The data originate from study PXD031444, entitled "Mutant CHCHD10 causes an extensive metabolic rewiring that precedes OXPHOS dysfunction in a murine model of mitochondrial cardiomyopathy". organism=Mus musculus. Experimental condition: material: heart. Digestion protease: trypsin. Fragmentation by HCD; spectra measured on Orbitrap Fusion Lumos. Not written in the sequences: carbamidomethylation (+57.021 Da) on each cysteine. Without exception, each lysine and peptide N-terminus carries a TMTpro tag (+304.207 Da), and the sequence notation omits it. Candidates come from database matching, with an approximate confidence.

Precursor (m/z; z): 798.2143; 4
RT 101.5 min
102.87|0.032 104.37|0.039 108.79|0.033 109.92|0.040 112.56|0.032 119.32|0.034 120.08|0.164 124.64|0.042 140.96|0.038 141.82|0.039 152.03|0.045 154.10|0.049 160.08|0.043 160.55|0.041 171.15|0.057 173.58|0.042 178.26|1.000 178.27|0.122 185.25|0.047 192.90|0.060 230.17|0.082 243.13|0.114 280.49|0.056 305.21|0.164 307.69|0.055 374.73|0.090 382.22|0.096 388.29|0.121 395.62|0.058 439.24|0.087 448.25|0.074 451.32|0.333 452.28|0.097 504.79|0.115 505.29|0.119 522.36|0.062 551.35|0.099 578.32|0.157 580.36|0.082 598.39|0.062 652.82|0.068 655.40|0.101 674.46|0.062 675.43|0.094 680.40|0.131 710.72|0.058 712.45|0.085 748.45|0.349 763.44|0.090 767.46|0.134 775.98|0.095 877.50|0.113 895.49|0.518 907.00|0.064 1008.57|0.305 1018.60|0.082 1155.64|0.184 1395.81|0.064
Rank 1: FVETNLFLEEIQIKEPAEK, firm
Matched intensity: 48%
Bonds covered: 12 of 18
From protein: N-terminal kinase-like protein (Scyl1, Q9EQC5)
Organism: Mus musculus
Stretches of unproven order: T4-N5, L8-I11, Q12-I13, P16-A17
Peak annotations:
y1	451.32
y2	580.36
y4	748.45
y4^2	374.73
y5	877.50
y6^2	655.40
y8^2	775.98
b1	452.28
b2	551.35
b3	680.40
b5	895.49
b6	1008.57
b7	1155.64
y8-NH3^2	767.46
b4-H2O	763.44
internal LE	243.13
internal IKE	675.43
imm F	120.08
tag ion	305.21